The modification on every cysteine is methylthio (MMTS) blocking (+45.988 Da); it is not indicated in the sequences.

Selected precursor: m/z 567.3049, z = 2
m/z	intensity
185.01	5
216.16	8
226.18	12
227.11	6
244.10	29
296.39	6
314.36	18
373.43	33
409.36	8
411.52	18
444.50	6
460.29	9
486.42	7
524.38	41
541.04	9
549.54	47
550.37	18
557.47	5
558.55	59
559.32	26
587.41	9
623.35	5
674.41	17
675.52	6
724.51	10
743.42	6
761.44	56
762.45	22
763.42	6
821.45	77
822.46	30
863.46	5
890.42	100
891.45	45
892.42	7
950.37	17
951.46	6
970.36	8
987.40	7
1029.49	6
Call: NEESSTILIK (0.99)
Mass error: -2.0 ppm | Intensity explained: 52% | Bonds covered: 7 of 9 | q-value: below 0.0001 | From protein: K Homology domain-containing protein (BEMITA_LOCUS978, A0A9P0EW62) | Location: 818-827 | Precursor neutral mass: 1132.595 Da | Order taken from the database: N1-E2
Peak identities: 216.16 is a2, 226.18 is b2-18, 244.10 is b2, 373.43 is y3, 460.29 is b4, 486.42 is y4, 558.55 is precursor-18^2, 587.41 is y5, 674.41 is y6, 675.52 is y6 13C, 761.44 is y7, 762.45 is y7 13C, 890.42 is y8, 891.45 is y8 13C, 970.36 is b9-17, 987.40 is b9

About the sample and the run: The sample was obtained from Bemisia tabaci. Conditions of this sample: material: whole adult insects; medium: cotton seedlings. Peptides were generated by digestion with trypsin. Which instrument? LTQ Orbitrap Velos. The fragment scans are low resolution (about ±0.5 m/z).